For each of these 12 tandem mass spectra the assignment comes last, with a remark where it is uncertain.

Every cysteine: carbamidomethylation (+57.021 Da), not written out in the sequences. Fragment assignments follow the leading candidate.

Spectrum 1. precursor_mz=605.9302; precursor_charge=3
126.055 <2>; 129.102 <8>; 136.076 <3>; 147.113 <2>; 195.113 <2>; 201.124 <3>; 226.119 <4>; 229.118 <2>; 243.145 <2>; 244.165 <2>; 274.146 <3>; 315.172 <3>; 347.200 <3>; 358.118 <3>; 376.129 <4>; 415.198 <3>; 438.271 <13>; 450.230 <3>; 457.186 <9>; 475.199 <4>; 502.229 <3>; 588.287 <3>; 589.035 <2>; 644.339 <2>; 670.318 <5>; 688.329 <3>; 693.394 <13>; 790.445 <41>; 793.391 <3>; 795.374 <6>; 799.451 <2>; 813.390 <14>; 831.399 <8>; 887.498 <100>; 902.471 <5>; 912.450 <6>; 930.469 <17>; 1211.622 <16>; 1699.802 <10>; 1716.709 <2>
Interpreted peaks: 147.113 is y1+ +K | 1716.709 is y14+ | 129.102 is y1-H2O+
Ranking:
* VDEDEDDLEEEHITK [tentative]

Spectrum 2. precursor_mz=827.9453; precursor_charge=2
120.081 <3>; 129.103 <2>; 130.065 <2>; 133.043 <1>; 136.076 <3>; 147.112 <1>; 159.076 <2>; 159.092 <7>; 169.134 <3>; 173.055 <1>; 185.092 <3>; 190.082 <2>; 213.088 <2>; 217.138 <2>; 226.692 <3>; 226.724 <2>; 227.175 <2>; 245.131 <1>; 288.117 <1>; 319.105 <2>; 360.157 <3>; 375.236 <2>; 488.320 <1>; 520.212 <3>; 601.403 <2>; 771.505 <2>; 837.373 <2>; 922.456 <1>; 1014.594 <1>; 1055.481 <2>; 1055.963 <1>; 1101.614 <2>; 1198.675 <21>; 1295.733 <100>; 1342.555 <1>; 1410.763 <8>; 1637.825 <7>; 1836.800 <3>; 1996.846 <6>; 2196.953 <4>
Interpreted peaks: 375.236 is y3+ +SIR | 488.320 is y4+ +L | 601.403 is y5+ +L | 771.505 is y7+ +AV | 1014.594 is y9+ +NE | 1101.614 is y10+ +S | 1198.675 is y11+ +P | 1295.733 is y12+ +P | 1410.763 is y13+ +D | 245.131 is b2+ +LM | 360.157 is b3+ +D | 217.138 is a2+ | 185.092 is int(PS) | 213.088 is int(DP) | 227.175 is int(LL)
Ranking:
* LMDPPSNEAVLLSIR [confident]
Molecular formula: C72H123N19O23S

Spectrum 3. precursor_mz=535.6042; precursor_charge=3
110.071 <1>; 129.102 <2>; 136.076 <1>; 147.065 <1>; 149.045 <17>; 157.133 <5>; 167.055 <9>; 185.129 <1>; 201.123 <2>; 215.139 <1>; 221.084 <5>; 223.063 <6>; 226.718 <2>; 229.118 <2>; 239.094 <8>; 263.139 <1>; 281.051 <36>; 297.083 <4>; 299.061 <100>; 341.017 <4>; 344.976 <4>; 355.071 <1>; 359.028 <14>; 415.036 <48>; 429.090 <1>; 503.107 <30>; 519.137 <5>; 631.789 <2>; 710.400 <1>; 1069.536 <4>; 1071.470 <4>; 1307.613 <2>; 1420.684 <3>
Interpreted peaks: 1307.613 is y10+ | 1420.684 is y11+ +I | 185.129 is b2+ +AI | 129.102 is y1-H2O+ | 157.133 is a2+ | 110.071 is immonium H | 136.076 is immonium Y
Ranking:
* AIIEEYLHLNDM(+15.99)K [tentative]

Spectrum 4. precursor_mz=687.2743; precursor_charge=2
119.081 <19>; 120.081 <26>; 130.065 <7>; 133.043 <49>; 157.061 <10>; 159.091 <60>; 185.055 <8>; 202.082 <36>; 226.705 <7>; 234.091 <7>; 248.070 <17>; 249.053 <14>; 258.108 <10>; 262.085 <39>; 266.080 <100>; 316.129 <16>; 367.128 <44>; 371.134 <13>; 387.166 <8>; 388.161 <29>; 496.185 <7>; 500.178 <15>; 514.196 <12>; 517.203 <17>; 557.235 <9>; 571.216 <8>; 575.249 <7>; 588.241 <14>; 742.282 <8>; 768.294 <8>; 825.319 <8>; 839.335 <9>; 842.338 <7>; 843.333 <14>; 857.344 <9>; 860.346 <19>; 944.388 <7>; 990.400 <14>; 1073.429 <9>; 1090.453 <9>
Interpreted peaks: 1073.429 is y8+ | 388.161 is b3+ +HYS | 159.091 is immonium W
Ranking:
* HYSDHWEDER [tentative]

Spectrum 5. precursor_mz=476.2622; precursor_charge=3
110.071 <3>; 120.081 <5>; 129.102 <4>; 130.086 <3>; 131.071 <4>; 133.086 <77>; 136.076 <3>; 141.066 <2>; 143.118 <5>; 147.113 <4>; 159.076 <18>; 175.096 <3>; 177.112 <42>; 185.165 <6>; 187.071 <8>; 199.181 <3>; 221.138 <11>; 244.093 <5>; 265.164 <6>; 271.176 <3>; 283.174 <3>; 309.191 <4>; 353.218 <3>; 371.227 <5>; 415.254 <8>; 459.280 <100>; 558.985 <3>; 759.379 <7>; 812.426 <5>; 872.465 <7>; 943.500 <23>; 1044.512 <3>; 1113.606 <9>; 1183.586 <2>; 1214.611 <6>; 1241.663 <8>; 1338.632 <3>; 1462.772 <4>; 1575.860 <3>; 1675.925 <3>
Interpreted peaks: 147.113 is y1+ +K | 1044.512 is y9+ | 1214.611 is y11+ +VA | 129.102 is y1-H2O+ | 130.086 is y1-NH3+ | 185.165 is a2+ | 110.071 is immonium H | 120.081 is immonium F
Ranking:
* LVVAHELGEAFNK [fairly confident]
Molecular formula: C65H103N17O19

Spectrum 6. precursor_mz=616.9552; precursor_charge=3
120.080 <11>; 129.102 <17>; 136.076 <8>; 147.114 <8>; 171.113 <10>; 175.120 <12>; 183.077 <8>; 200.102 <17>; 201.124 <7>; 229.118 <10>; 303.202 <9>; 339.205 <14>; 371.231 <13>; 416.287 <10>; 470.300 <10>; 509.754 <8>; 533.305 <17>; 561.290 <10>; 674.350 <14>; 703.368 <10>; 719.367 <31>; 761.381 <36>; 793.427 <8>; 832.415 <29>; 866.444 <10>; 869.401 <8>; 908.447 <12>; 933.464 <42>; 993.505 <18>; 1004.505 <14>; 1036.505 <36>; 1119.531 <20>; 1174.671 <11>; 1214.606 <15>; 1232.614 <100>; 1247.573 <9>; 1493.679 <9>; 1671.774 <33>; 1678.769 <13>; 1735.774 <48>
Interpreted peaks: 175.120 is y1+ +R | 533.305 is y5+ | 719.367 is y7+ +GE | 866.444 is y8+ +F | 1247.573 is y11+ +HDE | 1493.679 is y13+ +VM(+15.99) | 1678.769 is y15+ +GQ | 1735.774 is y16+ +G | 171.113 is b2+ +LG | 1671.774 is y16-CH4SO+ | 120.080 is immonium F
Ranking:
* LGGQVM(+15.99)HDEFGEGTVTR [confident]
Molecular formula: C77H121N23O28S

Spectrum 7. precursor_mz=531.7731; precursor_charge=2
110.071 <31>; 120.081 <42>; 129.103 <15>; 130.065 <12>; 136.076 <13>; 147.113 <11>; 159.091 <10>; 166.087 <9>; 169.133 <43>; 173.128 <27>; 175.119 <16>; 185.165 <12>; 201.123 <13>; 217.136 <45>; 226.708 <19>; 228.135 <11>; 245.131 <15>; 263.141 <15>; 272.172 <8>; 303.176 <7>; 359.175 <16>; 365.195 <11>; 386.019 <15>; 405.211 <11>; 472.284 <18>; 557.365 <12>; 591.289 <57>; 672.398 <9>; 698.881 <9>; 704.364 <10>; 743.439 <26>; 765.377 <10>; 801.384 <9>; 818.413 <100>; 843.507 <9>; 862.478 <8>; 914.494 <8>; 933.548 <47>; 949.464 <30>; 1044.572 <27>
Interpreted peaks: 175.119 is y1+ +R | 405.211 is y3+ +TE | 591.289 is y4+ +W | 704.364 is y5+ +L | 818.413 is y6+ +N | 949.464 is y7+ +M | 245.131 is b2+ +LM | 359.175 is b3+ +N | 801.384 is y6-NH3+ | 217.136 is a2+ | 159.091 is immonium W
Ranking:
* LMNLWTER [confident]
Molecular formula: C47H75N13O13S

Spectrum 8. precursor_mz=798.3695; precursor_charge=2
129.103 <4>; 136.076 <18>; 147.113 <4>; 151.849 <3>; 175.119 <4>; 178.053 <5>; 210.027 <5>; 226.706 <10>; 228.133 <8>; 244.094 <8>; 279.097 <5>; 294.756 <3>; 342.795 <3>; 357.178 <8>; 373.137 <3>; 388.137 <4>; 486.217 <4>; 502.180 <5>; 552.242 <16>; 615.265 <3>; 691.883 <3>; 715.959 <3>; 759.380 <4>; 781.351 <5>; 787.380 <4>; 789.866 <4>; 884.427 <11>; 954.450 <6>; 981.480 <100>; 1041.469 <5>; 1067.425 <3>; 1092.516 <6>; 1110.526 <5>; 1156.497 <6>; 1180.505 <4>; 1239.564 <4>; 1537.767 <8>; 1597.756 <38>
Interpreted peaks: 147.113 is y1+ +K | 787.380 is y7+ | 884.427 is y8+ +P | 981.480 is y9+ +P | 1110.526 is y10+ +E | 1239.564 is y11+ +E | 228.133 is b2+ +LN | 357.178 is b3+ +E | 486.217 is b4+ +E | 615.265 is b5+ +E | 129.103 is y1-H2O+ | 1092.516 is y10-H2O+ | 789.866 is precursor-NH3++ | 244.094 is int(NE) | 373.137 is int(NEE) | 388.137 is int(EEE) | 502.180 is int(NEEE) | 552.242 is int(PPGGQD)
Ranking:
* LNEEEPPGGQDPWK [confident]
Molecular formula: C70H102N18O25

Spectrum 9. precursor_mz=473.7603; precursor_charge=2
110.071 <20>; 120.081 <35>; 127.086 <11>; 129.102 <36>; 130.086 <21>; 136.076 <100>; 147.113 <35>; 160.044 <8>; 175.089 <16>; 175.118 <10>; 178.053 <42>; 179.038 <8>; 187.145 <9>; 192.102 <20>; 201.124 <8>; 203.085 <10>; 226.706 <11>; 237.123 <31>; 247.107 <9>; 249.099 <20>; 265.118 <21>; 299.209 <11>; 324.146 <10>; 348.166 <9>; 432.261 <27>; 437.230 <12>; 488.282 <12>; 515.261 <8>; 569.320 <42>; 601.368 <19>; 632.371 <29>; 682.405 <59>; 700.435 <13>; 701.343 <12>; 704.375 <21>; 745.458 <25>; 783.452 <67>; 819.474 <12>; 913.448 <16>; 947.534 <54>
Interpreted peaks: 147.113 is y1+ +K | 432.261 is y3+ +WV | 704.375 is y6+ +GSQ | 515.261 is b5+ | 701.343 is b6+ +W | 129.102 is y1-H2O+ | 130.086 is y1-NH3+
Ranking:
* KNGSQWVK [fairly confident]
Molecular formula: C42H67N13O12

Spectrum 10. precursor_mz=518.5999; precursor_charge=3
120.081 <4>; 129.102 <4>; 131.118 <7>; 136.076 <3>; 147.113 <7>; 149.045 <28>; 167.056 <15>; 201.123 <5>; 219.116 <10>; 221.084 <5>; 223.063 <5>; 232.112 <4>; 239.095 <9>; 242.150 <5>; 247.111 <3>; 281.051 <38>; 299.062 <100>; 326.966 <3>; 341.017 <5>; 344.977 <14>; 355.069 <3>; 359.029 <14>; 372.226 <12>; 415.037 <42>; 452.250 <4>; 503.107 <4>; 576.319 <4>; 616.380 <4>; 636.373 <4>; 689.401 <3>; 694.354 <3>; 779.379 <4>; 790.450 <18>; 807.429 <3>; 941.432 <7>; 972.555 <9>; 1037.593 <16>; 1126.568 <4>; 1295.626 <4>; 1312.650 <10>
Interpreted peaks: 147.113 is y1+ +K | 372.226 is y3+ +PQ | 1126.568 is y9+ | 1312.650 is y10+ +W | 242.150 is b2+ +LQ | 129.102 is y1-H2O+ | 1295.626 is y10-NH3+ | 120.081 is immonium F
Ranking:
* LQWFQNHLDPQK [fairly confident]
Molecular formula: C72H104N20O19

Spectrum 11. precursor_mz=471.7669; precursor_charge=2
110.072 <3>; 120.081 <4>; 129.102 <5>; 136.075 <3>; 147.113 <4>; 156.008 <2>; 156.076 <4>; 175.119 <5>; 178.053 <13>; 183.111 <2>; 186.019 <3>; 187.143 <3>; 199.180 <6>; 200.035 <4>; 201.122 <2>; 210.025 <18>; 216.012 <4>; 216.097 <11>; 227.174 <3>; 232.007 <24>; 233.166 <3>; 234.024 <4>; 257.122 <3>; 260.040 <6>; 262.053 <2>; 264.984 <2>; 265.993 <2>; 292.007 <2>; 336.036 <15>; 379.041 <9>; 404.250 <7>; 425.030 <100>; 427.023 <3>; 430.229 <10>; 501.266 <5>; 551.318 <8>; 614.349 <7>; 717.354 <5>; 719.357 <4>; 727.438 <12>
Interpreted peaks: 147.113 is y1+ +K | 430.229 is y4+ +PGE | 501.266 is y5+ +A | 614.349 is y6+ +L | 727.438 is y7+ +I | 216.097 is b2+ +SQ | 129.102 is y1-H2O+
Ranking:
* SQILAPGEK [fairly confident]
Molecular formula: C41H71N11O14

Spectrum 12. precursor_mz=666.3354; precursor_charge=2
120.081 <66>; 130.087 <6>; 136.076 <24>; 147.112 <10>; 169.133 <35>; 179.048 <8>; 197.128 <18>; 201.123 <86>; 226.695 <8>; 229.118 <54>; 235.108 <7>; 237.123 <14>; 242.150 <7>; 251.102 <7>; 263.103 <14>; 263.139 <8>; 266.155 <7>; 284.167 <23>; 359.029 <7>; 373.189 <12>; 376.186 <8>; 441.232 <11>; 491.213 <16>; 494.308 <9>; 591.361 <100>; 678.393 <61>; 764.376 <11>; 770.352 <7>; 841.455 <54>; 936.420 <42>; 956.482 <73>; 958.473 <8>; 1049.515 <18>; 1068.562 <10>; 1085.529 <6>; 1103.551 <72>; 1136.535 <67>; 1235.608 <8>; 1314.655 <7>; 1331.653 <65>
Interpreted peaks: 147.112 is y1+ +K | 494.308 is y4+ +PLH | 591.361 is y5+ +P | 678.393 is y6+ +S | 841.455 is y7+ +Y | 956.482 is y8+ +D | 1103.551 is y9+ +F | 229.118 is b2+ +DL | 376.186 is b3+ +F | 491.213 is b4+ +D | 130.087 is y1-NH3+ | 201.123 is a2+ | 1331.653 is precursor+ | 235.108 is int(FD-CO) | 251.102 is int(YS) | 263.103 is int(FD) | 120.081 is immonium F | 136.076 is immonium Y
Ranking:
* DLFDYSPPLHK [confident]
Molecular formula: C63H90N14O18

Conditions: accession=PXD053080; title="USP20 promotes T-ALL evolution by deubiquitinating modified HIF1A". Taxonomy: Homo sapiens. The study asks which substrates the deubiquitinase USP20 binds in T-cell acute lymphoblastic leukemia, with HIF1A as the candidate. Proteolysis: trypsin. The instrument was Orbitrap Exploris 480. Multiply charged fragments may be listed at their singly charged m/z, since the data were charge-deconvoluted.